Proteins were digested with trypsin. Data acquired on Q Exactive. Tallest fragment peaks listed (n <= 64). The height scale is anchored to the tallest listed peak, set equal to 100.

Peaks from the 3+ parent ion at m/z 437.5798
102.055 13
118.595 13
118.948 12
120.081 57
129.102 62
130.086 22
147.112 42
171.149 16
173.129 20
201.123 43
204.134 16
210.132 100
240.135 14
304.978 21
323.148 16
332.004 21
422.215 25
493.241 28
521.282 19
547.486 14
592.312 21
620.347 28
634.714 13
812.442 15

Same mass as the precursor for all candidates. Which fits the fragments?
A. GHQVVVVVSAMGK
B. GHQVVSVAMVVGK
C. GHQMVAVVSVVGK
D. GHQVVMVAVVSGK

Answer A: GHQVVVVVSAMGK. Matched ions (b and y): 8 for A, 5 for B, 3 for C and 5 for D.

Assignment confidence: 99%
Annotation: y1-18 (129.102) | y1 (147.112) | b6 (620.347) | y5 (493.241) | b4 (422.215) | y1-17 (130.086) | y6 (592.312) | b5 (521.282) | b3 (323.148) | y2 (204.134)